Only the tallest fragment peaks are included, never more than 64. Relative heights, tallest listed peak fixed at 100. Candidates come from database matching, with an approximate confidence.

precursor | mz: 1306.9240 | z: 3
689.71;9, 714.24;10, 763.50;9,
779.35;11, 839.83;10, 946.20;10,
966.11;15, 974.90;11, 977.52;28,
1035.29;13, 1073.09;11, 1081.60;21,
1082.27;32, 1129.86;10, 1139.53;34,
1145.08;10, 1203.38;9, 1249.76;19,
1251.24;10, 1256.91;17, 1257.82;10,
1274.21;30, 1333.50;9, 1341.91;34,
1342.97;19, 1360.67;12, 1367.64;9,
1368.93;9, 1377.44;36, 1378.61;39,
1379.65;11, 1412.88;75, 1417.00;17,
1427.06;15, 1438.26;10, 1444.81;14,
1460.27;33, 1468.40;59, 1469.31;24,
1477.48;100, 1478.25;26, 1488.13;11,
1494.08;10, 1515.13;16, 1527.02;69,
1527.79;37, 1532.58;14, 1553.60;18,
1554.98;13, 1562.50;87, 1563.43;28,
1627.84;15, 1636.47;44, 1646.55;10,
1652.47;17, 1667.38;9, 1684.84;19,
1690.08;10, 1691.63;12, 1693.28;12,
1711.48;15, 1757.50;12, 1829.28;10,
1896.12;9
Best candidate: EM[Oxidation]EENFAVEAANYQDTIGRLQDEIQNMKEEMAR 99%
Chemical formula: C162H256N46O61S3
Precursor mass error: -0.1 ppm
Matched intensity: 51%
Bonds covered: 15 of 32
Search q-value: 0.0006
Precursor neutral mass: 3917.750 Da
Order taken from the database: E1-E4, N5-F6, N12-Y13, T16-I17, R19-D22, I24-M27, K28-R33
Matched peaks: y6 = 763.50, y10 = 1249.76, y11 = 1378.61, y15 2+ = 946.20, y16 2+ = 974.90, y18 2+ = 1081.60, y19 2+ = 1139.53, y20 2+ = 1203.38, y22 2+ = 1341.91, y23 2+ = 1377.44, y24 2+ = 1412.88, y25 2+ = 1477.48, y26 2+ = 1527.02, y27 2+ = 1562.50, y29 2+ = 1693.28, y11-H2O = 1360.67, y25-H2O 2+ = 1468.40, b6-NH3 = 779.35, b12-H2O = 1333.50, b17-H2O 2+ = 977.52, y30 2+ or b15 = 1757.50, y11 13C = 1379.65

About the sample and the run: Source organism: Homo sapiens. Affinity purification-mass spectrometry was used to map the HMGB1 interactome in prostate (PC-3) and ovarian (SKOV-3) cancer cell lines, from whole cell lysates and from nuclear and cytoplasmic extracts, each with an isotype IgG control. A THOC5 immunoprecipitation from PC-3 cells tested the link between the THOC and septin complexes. Conditions of this sample: material: cancer cells. Digested with trypsin. Note that the data were acquired on LTQ Orbitrap Velos with CID fragmentation. MS2 resolution: low (0.5 m/z tolerance).